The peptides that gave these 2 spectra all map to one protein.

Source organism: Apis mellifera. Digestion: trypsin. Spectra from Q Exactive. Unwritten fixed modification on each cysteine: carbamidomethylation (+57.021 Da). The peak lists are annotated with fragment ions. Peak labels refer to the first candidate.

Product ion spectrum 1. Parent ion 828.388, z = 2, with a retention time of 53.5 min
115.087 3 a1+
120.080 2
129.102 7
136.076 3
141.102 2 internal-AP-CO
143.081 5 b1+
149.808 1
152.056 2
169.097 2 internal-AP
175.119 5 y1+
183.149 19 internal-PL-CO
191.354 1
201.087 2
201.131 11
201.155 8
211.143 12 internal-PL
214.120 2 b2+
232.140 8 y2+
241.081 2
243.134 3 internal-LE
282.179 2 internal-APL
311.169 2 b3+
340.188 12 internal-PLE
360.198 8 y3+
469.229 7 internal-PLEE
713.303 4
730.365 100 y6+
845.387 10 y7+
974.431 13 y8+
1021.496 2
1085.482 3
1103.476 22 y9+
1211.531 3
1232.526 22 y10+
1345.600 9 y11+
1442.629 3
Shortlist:
1. (+43.01)-VAPLEEEDPCIQGR, probability 90%

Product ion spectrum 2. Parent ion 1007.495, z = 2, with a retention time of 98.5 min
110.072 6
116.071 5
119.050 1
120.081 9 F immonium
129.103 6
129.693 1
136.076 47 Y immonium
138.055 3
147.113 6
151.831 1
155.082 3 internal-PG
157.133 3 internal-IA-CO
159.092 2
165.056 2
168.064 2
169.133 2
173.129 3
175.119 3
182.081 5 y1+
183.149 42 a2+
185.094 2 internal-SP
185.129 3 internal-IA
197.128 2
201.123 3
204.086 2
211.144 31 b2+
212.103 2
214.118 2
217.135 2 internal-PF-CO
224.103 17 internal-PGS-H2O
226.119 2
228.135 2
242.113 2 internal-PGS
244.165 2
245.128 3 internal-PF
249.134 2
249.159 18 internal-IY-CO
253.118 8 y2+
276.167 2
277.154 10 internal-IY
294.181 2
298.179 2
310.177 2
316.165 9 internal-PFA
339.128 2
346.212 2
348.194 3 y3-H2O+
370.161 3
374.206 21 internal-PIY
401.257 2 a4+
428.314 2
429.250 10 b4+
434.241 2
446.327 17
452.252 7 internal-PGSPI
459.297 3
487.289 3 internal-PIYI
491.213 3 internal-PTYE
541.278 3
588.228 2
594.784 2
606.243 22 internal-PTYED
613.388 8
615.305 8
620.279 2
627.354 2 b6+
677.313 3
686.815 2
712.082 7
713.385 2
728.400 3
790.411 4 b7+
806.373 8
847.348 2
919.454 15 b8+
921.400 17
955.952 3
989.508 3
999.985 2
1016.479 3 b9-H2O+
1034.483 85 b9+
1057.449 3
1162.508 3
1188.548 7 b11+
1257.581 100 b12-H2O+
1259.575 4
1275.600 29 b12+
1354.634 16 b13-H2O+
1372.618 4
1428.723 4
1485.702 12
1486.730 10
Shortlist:
1. IPFAPTYEDPGSPIYIAY, probability 99%

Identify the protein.
LOW QUALITY PROTEIN: nidogen-2 (LOC408797, A0A7M7L2C4).

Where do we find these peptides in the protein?
VAPLEEEDPCIQGR (623-636), IPFAPTYEDPGSPIYIAY (1164-1181).

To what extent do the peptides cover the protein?
2%, that is 32 of 1454 residues.